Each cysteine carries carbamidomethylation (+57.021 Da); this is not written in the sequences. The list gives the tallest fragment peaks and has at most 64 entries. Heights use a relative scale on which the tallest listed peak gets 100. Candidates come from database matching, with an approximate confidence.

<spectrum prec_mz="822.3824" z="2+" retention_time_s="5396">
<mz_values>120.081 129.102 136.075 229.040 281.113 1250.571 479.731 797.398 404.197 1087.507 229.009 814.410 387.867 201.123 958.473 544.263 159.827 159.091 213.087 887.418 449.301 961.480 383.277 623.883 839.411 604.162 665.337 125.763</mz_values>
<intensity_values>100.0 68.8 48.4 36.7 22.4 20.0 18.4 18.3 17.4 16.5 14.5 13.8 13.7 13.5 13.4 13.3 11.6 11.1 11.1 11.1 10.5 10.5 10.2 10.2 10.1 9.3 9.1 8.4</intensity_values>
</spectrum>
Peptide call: KM(+15.99)GAPESGLAEYLFD (prob. 90%)
Modifications: oxidation on M2
Monoisotopic mass: 1642.7549 Da
Share of listed intensity explained: 49%
Fragment annotation:
281.113: y2
404.197: b4
887.418: b9
958.473: b10
479.731: b10++
1087.507: b11
544.263: b11++
1250.571: b12
120.081: imm. F
136.075: imm. Y

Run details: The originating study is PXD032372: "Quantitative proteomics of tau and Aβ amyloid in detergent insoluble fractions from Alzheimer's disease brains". Species sampled: Homo sapiens. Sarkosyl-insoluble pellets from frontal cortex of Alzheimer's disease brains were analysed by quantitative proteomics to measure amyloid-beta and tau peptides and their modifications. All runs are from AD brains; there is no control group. Conditions of this sample: material: frontal cortex; clinical group: Alzheimer's disease. Proteolysis was carried out with Lys-N. How were the spectra acquired? On Orbitrap Eclipse, using HCD.